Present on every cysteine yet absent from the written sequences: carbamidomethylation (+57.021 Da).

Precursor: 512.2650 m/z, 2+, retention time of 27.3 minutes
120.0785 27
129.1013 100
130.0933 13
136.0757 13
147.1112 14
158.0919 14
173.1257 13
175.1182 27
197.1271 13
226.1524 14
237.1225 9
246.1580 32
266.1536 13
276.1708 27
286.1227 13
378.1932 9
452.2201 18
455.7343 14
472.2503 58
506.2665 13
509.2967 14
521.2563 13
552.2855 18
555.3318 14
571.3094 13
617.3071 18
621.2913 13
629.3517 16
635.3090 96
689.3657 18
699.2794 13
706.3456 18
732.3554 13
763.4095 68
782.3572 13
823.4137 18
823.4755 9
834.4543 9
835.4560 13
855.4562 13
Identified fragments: y1 +R 175.1182 | y2 +A 246.1580 | y4 +PE 472.2503 | y5 +Y 635.3090 | y6 +K 763.4095 | y7++ +F 455.7343 | b4 552.2855 | y1-NH3 158.0919 | y5-H2O 617.3071 | FK internal 276.1708 | imm(F) 120.0785 | imm(Y) 136.0757
Top hit: (ac)-AFKYPEAR - 99%
PTMs: acetylation on the N-terminus
Calculated monoisotopic mass: 1022.5185 Da
Precursor mass error: -3.0 ppm
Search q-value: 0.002

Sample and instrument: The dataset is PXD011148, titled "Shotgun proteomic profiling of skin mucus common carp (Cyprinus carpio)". Taxon: Cyprinus carpio. Recorded for this sample: material: skin mucus; treatment: Ichthyophthirius multifiliis exposure by cohabitation; time: 9 days post-exposure; group: exposed 9 days. Digestion protease: trypsin. Measurements were performed with TripleTOF 5600 as the instrument.